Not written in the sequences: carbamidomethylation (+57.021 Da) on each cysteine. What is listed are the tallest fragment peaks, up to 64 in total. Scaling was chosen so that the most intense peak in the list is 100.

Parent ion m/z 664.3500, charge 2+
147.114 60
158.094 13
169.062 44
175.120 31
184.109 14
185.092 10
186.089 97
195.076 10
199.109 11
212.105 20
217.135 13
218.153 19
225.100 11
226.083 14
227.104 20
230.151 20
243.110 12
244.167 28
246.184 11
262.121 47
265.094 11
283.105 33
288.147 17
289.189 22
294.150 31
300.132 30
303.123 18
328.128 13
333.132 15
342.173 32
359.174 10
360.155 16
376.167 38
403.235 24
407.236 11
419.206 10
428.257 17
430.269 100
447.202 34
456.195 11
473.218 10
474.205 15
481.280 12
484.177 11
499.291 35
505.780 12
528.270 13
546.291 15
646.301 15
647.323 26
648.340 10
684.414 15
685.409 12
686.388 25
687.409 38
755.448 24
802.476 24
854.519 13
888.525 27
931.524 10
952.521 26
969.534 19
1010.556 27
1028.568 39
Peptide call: NPFDVAGKPGTPK [90%]
Elemental formula: C60H94N16O18; Monoisotopic mass: 1326.6932 Da; Matched intensity: 20%; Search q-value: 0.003; Precursor neutral mass: 1326.685 Da; Order not shown by the fragments: N1-P2, G7-K8, P9-T11
Assignments: y1 at 147.11; a2 at 184.11; b2-NH3 at 195.08; b2 at 212.11; y2 at 244.17; b3 at 359.17; b4-H2O at 456.20; b4 at 474.21; y5-H2O at 481.28; y5 at 499.29; y7 at 684.41; y8 at 755.45; y9 at 854.52; y10-NH3 at 952.52

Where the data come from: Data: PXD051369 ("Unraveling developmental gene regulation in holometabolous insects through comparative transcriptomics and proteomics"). Sample species: Bombyx mori. Recorded for this sample: material: whole animal; time: egg, freshly laid (white); stage: egg. The proteins had been digested by trypsin. The spectra come from Orbitrap Exploris 480, and fragmentation was by HCD.